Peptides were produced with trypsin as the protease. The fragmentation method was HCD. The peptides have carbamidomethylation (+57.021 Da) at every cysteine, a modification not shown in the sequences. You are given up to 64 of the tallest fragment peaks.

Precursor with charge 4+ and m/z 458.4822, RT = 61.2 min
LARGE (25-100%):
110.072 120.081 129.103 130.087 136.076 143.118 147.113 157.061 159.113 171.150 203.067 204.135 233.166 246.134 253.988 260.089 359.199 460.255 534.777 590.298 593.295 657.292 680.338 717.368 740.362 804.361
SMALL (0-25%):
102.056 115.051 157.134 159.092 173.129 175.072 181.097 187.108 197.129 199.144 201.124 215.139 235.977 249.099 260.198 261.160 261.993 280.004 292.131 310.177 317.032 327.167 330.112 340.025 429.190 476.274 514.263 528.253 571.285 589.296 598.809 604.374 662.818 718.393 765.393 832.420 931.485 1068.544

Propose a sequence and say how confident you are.
VSDGIYQHVDVREEGK (confidence 0.99)

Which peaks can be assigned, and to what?
102.056 imm E, 110.072 imm H, 129.103 y(1)-18, 130.087 y(1)-17, 136.076 imm Y, 147.113 y(1), 159.113 a(2), 187.108 b(2), 204.135 y(2), 260.089 internal SDG, 359.199 y(6)^2, 429.190 internal YQH, 514.263 internal VREE, 534.777 y(9)^2, 590.298 y(10)-17^2, 598.809 y(10)^2, 680.338 y(11)^2, 765.393 y(13)^2, 832.420 y(7), 931.485 y(8), 1068.544 y(9)

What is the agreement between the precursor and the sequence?
Against the calculated m/z of 458.4800, the error is +4.9 ppm.

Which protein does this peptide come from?
Transcription elongation factor SPT6 (SUPT6H, Q7KZ85), residues 1373 to 1388.